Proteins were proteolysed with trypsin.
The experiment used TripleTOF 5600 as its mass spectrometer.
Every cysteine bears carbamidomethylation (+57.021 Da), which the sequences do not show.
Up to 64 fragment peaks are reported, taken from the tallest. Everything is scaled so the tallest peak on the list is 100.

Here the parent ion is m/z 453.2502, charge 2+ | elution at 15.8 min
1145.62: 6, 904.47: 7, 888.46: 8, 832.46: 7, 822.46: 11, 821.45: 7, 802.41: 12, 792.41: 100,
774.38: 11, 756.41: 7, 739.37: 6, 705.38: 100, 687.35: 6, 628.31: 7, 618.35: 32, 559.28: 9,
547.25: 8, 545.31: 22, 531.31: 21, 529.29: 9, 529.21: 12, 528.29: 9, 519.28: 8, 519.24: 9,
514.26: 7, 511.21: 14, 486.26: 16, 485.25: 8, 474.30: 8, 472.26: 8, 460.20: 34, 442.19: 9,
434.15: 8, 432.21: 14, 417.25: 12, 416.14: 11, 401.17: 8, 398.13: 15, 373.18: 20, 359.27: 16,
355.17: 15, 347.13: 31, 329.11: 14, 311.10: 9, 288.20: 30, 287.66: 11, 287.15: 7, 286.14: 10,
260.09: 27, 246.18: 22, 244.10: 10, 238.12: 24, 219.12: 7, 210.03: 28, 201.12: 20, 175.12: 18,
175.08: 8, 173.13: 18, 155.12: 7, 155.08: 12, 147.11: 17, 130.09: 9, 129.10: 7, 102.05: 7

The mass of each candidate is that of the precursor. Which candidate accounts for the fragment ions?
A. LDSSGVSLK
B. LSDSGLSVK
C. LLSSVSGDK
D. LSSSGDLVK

Answer: D

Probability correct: 99%
Assigned peaks: 147.11 y1 +K, 246.18 y2 +V, 359.27 y3 +L, 531.31 y5 +GD, 618.35 y6 +S, 705.38 y7 +S, 792.41 y8 +S, 201.12 b2 +LS, 432.21 b5 +SSG, 547.25 b6 +D, 129.10 y1-18, 774.38 y8-18, 173.13 a2, 519.24 a6, 260.09 SGD internal, 286.14 GDL internal